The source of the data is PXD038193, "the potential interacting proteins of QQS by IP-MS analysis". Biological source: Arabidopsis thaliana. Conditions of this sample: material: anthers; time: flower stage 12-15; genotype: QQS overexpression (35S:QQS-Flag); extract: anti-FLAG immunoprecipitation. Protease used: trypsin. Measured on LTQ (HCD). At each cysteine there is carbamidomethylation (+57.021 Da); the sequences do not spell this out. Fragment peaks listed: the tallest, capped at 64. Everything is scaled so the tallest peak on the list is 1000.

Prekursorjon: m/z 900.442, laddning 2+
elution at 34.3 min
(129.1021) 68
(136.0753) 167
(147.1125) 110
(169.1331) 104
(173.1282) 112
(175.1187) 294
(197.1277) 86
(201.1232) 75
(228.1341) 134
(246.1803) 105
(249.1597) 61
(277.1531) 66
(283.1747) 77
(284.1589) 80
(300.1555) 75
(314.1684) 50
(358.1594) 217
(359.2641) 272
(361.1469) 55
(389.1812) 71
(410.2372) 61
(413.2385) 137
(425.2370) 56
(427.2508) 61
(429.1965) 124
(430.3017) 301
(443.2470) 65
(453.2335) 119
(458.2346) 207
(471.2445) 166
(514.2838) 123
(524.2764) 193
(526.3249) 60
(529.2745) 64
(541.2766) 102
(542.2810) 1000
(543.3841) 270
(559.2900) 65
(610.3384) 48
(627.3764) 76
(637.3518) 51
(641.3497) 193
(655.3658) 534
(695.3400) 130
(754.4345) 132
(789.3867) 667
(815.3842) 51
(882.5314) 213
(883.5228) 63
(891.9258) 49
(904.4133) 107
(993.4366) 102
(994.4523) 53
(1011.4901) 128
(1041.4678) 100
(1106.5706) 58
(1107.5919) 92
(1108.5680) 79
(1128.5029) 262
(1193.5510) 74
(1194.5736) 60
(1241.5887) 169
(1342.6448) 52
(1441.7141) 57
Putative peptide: GLGMTVISHDPYAPADR
Probability: 99%
Modified residues: none | Monoisotopic mass: 1798.8672 Da | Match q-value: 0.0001 | From protein: D-3-phosphoglycerate dehydrogenase 2, chloroplastic (PGDH2, O04130) | Protein's organism: Arabidopsis thaliana
Fragment ions:
ion	m/z
y1	175.12
y4	458.23
y5	529.27
y7	789.39
y8	904.41
y9	1041.47
y10	1128.50
y11	1241.59
y13	1441.71
y15²⁺	815.38
b3	228.13
b6	559.29
b10	1011.49
b13	1342.64
b6-H2O	541.28
parent-NH3²⁺	891.93
internal GMTV	389.18
immonium Y	136.08